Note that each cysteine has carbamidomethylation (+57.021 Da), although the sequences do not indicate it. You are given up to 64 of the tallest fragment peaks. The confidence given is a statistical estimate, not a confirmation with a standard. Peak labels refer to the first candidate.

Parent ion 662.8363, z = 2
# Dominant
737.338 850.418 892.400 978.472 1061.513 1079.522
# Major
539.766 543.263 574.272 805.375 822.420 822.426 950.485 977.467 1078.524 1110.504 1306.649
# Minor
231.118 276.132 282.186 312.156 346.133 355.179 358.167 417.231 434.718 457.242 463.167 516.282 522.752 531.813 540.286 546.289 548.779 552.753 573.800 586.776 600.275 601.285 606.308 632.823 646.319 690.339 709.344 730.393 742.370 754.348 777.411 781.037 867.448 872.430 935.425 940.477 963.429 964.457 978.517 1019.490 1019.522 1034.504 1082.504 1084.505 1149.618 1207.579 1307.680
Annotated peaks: b5 at 574.272; b6 at 737.338; b7 at 850.418; b8 at 978.472; b9 at 1079.522; b10 at 1207.579; y4-H2O at 457.242; b9-H2O at 1061.513; a6 at 709.344; a7 at 822.420; a8 at 950.485
ID: HGLHEYLQTQV
Confidence: 0.98
Could also be: none close
PTMs: none; Elemental formula: C59H89N17O18; Precursor error: +0.7 ppm; Share of listed intensity explained: 43%; Bonds covered: 6 of 10; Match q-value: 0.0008; Protein match: Lactaldehyde dehydrogenase (aldA, P25553); Species: Escherichia coli

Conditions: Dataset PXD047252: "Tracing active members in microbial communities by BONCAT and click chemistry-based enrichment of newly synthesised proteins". Species in the dataset: Saccharomyces cerevisiae and Escherichia coli str. K-12 substr. W3110. The sample: extract: newly synthesised protein eluate (amino acid-blocked streptavidin beads). Peptides were produced with trypsin as the protease. Instrument | Bruker Daltonics timsTOF series.